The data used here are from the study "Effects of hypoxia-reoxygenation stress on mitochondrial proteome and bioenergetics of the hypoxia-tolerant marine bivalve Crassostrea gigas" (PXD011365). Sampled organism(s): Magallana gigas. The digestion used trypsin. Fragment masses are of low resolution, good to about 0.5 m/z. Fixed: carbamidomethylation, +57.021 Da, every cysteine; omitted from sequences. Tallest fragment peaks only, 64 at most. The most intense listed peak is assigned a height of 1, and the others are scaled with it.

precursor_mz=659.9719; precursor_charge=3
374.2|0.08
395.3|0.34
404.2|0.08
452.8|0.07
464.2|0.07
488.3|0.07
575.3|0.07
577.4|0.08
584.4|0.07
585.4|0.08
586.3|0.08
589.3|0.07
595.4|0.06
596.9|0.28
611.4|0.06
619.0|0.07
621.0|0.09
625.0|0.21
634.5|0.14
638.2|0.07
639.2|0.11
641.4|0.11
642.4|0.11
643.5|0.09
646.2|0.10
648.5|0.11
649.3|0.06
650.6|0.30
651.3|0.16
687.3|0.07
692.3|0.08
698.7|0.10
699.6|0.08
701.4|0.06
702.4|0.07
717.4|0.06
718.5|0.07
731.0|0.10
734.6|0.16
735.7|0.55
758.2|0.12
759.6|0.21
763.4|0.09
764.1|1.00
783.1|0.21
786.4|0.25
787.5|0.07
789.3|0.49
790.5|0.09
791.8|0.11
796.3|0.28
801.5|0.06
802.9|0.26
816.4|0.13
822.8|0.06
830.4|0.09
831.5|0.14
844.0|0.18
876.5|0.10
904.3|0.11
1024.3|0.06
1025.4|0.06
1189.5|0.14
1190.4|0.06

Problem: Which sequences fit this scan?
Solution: {"ILFPDTVGCADPDICER": "99%"}

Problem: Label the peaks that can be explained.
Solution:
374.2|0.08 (b3)
395.3|0.34 (y6^2)
404.2|0.08 (unassigned)
452.8|0.07 (y7^2)
464.2|0.07 (y3)
488.3|0.07 (y8^2)
575.3|0.07 (unassigned)
577.4|0.08 (y4)
584.4|0.07 (unassigned)
585.4|0.08 (unassigned)
586.3|0.08 (unassigned)
589.3|0.07 (unassigned)
595.4|0.06 (b11^2)
596.9|0.28 (y10^2)
611.4|0.06 (unassigned)
619.0|0.07 (unassigned)
621.0|0.09 (unassigned)
625.0|0.21 (unassigned)
634.5|0.14 (unassigned)
638.2|0.07 (unassigned)
639.2|0.11 (unassigned)
641.4|0.11 (unassigned)
642.4|0.11 (unassigned)
643.5|0.09 (unassigned)
646.2|0.10 (y11^2)
648.5|0.11 (unassigned)
649.3|0.06 (unassigned)
650.6|0.30 (unassigned)
651.3|0.16 (unassigned)
687.3|0.07 (b6)
692.3|0.08 (unassigned)
698.7|0.10 (unassigned)
699.6|0.08 (unassigned)
701.4|0.06 (b13^2)
702.4|0.07 (unassigned)
717.4|0.06 (unassigned)
718.5|0.07 (unassigned)
731.0|0.10 (unassigned)
734.6|0.16 (unassigned)
735.7|0.55 (unassigned)
758.2|0.12 (b14^2)
759.6|0.21 (unassigned)
763.4|0.09 (unassigned)
764.1|1.00 (unassigned)
783.1|0.21 (unassigned)
786.4|0.25 (b7)
787.5|0.07 (b7 isotope)
789.3|0.49 (y6)
790.5|0.09 (unassigned)
791.8|0.11 (unassigned)
796.3|0.28 (unassigned)
801.5|0.06 (unassigned)
802.9|0.26 (y14^2)
816.4|0.13 (unassigned)
822.8|0.06 (unassigned)
830.4|0.09 (unassigned)
831.5|0.14 (unassigned)
844.0|0.18 (unassigned)
876.5|0.10 (y15^2)
904.3|0.11 (y7)
1024.3|0.06 (unassigned)
1025.4|0.06 (unassigned)
1189.5|0.14 (b11)
1190.4|0.06 (b11 isotope)

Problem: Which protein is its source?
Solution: Sodium/glucose cotransporter (Q5QGY5), residues 324 to 340; number of other genes with the same peptide: 1.

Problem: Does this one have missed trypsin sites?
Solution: It has none.

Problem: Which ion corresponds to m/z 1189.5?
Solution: Ion: b11. m/z: 1189.5. Corresponds to the first 11 residues (ILFPDTVGCAD), charge 1+.

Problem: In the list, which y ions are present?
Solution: y3, y4, y6, y7, y8, y10, y11, y14 and y15.